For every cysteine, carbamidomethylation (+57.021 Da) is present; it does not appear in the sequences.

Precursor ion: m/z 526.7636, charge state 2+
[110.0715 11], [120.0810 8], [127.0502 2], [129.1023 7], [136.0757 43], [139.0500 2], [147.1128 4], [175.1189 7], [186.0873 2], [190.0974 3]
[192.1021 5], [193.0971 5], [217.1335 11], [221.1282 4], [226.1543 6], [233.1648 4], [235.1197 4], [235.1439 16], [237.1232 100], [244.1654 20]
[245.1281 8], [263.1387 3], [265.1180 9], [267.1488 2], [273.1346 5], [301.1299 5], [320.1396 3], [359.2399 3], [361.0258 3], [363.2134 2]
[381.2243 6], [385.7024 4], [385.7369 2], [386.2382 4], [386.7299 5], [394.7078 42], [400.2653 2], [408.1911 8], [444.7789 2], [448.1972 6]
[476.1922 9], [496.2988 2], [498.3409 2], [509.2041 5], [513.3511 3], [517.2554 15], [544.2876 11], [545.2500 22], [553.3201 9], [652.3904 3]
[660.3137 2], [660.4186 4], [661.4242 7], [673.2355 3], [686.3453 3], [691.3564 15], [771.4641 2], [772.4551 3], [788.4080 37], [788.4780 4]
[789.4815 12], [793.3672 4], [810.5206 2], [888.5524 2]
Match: TYPFYHPK 99%
Mods: none; Elemental formula: C53H69N11O12; Intensity explained: 69%; Backbone bonds with an ion: 6 of 7; Protein's organism: Phaffia rhodozyma; Observed mass: 1051.513 Da; Residues the ladder does not order: T1-Y2
Peaks accounted for: 110.0715: imm. H, 120.0810: imm. F, 129.1023: y1-H2O, 136.0757: imm. Y, 147.1128: y1, 217.1335: internal-PF-CO, 226.1543: y2-H2O, 235.1197: internal-HP, 237.1232: a2, 244.1654: y2, 245.1281: internal-PF, 265.1180: b2, 273.1346: internal-YH-CO, 301.1299: internal-YH, 363.2134: y3-H2O, 381.2243: y3, 394.7078: y6^2+, 408.1911: internal-YPF, 448.1972: internal-FYH, 544.2876: y4, 545.2500: internal-PFYH, 691.3564: y5, 788.4080: y6

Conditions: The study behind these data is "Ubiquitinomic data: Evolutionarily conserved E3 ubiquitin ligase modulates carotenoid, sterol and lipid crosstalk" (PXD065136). The sample material stems from Phaffia rhodozyma. Sample details: strain: CBS 6938; genotype: wild type; material: cells; time: 12 h culture; extract: K-ε-GG ubiquitin remnant peptide enrichment. The digesting enzyme was trypsin. The instrument was Q Exactive HF-X, and the fragmentation method was HCD.